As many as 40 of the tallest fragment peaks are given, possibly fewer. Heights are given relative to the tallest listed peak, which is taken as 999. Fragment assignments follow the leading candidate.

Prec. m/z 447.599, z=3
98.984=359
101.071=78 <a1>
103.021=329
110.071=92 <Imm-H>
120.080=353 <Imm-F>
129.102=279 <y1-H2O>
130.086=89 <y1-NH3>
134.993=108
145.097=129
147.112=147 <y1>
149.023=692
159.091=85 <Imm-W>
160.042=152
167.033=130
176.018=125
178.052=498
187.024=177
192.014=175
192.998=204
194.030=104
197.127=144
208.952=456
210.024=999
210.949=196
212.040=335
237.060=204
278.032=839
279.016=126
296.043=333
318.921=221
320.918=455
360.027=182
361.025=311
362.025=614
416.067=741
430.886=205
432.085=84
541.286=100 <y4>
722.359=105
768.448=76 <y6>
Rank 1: QLAFIVKHWAK 90%
Modifications: none | Formula: C66H101N17O13 | Monoisotopic mass: 1339.7765 Da | Matched intensity: 12% | Observed mass: 1339.775 Da | Stretches of unproven order: Q1-I5, V6-K7, H8-A10

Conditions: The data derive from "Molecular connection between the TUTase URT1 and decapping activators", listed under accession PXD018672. Origin (species): Arabidopsis thaliana. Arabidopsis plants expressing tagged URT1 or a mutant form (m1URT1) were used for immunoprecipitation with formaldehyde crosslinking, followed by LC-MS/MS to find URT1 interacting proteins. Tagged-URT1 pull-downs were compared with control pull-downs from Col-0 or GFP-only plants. Anti-myc or anti-GFP magnetic bead IP from flower extracts, formaldehyde crosslinking in some; trypsin digestion; nanoLC-MS/MS on Q Exactive+ or TripleTOF 5600; spectral count quantification. Enzyme used for proteolysis: trypsin.